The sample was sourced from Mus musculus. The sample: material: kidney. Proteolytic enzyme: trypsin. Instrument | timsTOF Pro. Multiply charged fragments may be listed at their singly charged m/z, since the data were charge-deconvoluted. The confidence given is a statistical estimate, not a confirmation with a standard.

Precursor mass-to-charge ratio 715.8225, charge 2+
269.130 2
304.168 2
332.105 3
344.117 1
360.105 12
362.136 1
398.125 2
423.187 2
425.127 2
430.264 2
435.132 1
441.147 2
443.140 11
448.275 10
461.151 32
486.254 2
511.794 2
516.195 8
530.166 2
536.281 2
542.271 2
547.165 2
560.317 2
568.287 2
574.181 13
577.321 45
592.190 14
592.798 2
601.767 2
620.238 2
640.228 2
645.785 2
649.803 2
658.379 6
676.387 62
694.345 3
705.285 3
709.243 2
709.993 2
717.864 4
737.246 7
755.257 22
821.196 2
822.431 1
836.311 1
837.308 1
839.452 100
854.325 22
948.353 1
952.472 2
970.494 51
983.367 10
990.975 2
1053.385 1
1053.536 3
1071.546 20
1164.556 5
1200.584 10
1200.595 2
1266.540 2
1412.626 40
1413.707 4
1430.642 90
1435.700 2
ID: DDETMYVESK(hib)K
Probability correct: 0.90
Other candidates: n/a
PTMs: hydroxyisobutyrylation on K10
Mass error: +1.5 ppm
Intensity explained: 82%
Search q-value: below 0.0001
Protein: Actin-related protein 2/3 complex subunit 2 (Arpc2, Q9CVB6)
Location: 148-158
Observed mass: 1429.630 Da
Peak annotations:
269.130 2 ?
304.168 2 ?
332.105 3 a3
344.117 1 ?
360.105 12 b3
362.136 1 internal ETM
398.125 2 ?
423.187 2 ?
425.127 2 ?
430.264 2 y3-H2O
435.132 1 ?
441.147 2 ?
443.140 11 b4-H2O
448.275 10 y3
461.151 32 b4
486.254 2 ?
511.794 2 ?
516.195 8 ?
530.166 2 ?
536.281 2 ?
542.271 2 ?
547.165 2 ?
560.317 2 ?
568.287 2 ?
574.181 13 b5-H2O
577.321 45 y4
592.190 14 b5
592.798 2 ?
601.767 2 ?
620.238 2 ?
640.228 2 ?
645.785 2 ?
649.803 2 y10-NH3^2
658.379 6 y5-H2O
676.387 62 y5
694.345 3 ?
705.285 3 ?
709.243 2 ?
709.993 2 ?
717.864 4 ?
737.246 7 b6-H2O
755.257 22 b6
821.196 2 ?
822.431 1 y6-NH3
836.311 1 b7-H2O
837.308 1 b7-H2O M+1
839.452 100 y6
854.325 22 b7
948.353 1 ?
952.472 2 y7-H2O
970.494 51 y7
983.367 10 b8
990.975 2 ?
1053.385 1 ?
1053.536 3 y8-H2O
1071.546 20 y8
1164.556 5 ?
1200.584 10 y9
1200.595 2 ?
1266.540 2 ?
1412.626 40 ?
1413.707 4 ?
1430.642 90 p
1435.700 2 ?